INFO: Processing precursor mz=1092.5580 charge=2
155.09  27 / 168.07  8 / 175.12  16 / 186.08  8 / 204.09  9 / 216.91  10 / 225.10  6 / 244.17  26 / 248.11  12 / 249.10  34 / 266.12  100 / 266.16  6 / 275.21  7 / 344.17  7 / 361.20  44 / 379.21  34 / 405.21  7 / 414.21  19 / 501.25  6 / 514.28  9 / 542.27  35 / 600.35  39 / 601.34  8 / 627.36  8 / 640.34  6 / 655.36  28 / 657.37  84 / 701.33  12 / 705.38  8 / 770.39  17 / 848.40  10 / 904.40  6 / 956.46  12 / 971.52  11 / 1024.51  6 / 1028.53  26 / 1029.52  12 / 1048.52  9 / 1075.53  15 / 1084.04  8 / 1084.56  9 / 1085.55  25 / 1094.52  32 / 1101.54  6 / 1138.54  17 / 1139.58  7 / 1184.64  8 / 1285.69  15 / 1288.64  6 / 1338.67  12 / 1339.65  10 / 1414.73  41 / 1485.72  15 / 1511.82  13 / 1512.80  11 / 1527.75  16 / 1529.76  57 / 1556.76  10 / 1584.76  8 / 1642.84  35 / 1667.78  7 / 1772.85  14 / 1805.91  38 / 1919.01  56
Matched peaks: -
Hits: unidentified
Neutral mass: 2183.101 Da

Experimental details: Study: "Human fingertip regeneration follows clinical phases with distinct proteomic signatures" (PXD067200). Sample: Homo sapiens. Digestion was done with trypsin. The spectra were recorded on Q Exactive HF.